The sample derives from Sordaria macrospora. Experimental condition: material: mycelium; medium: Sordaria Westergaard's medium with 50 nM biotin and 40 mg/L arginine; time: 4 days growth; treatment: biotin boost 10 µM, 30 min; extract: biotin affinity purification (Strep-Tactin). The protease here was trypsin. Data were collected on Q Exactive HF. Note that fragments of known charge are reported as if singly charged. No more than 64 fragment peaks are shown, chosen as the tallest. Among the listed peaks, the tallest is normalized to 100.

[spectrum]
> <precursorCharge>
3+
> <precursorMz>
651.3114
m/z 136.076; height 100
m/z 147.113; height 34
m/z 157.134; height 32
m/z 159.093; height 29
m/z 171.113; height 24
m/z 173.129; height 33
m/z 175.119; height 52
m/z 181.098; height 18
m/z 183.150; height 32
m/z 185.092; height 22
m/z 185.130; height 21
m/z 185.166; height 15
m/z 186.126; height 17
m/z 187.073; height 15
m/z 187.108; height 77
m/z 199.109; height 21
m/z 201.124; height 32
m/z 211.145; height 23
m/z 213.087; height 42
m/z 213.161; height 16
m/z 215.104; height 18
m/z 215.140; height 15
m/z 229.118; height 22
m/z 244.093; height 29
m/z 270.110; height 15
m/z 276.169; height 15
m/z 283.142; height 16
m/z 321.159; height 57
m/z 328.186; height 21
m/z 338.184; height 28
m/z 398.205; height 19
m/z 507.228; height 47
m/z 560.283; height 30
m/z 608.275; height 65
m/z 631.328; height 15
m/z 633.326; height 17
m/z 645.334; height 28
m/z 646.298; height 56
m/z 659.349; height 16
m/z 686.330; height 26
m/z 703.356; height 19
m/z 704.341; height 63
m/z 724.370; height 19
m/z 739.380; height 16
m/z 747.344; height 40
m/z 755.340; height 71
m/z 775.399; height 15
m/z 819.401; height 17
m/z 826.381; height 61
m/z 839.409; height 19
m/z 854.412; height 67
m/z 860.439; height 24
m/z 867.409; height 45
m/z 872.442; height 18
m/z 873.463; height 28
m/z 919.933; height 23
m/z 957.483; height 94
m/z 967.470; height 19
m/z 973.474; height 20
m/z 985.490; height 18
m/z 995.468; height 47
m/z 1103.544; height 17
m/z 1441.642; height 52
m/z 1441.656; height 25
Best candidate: IPDGKPENQFAFTGEC[Propionamide]K
Probability: 90%
Mods: propionamide on C16; Elemental formula: C86H130N22O28S; Mass error: -1.1 ppm; Cleavages seen: 9 of 16; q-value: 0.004; Protein: Inorganic pyrophosphatase (SMACR_00229, A0A8S9A903); Taxon: Sordaria macrospora
Ions assigned:
147.11,y1
321.16,y2
507.23,y4
608.28,y5
755.34,y6
826.38,y7
1441.64,y12
919.93,y16++
211.15,b2
183.15,a2
270.11,int PDG
398.21,int PDGK
Further peaks fit a co-eluting peptide: EGRPTYYQPLTPNEMR (3+), giving y1 175.12, b2 187.07, y5 646.30, b6 704.34, y6 747.34, y8 957.48, b8 995.47